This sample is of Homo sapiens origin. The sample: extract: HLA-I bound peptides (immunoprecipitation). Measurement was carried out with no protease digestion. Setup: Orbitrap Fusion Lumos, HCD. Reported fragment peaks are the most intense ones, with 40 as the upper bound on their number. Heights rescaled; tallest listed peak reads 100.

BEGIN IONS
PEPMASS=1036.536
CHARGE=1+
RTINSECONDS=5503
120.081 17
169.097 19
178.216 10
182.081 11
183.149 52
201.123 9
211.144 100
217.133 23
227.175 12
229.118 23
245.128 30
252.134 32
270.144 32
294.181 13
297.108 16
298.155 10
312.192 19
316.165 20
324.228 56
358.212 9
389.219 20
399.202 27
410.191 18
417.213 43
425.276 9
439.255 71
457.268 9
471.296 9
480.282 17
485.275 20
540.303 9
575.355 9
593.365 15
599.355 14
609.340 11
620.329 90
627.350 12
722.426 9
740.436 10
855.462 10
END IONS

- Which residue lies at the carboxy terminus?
  Tyrosine, symbol Y.

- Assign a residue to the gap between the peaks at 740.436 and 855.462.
  They sit 115.026 apart, and that matches aspartate (D) (residue mass 115.027).

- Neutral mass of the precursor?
  Mass (neutral) 1035.529 Da, computed as (m/z − 1.00728) × 1.

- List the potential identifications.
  {"FPATPLLDY": "near certain"}

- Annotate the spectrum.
  imm F (120.081), y1 (182.081), a2 (217.133), b2 (245.128), internal PAT-H2O (252.134), internal PAT (270.144), internal TPL-H2O (294.181), y2 (297.108), internal TPL (312.192), b3 (316.165), internal PLL (324.228), a4 (389.219), b4-H2O (399.202), y3 (410.191), b4 (417.213), internal TPLL (425.276), internal PLLD (439.255), internal PATPL (480.282), internal PATPLL (593.365), a6 (599.355), b6-H2O (609.340), y5 (620.329), b6 (627.350), b7-H2O (722.426), b7 (740.436), b8 (855.462)

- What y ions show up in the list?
  y1, y2, y3 and y5.

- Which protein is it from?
  ATP-citrate synthase (ACLY, P53396), residues 998 to 1006.

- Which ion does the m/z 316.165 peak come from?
  At m/z 316.165 the ion is b3, which denotes the first 3 residues (FPA), charge 1+.

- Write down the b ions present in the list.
  b2, b3, b4, b6, b7 and b8.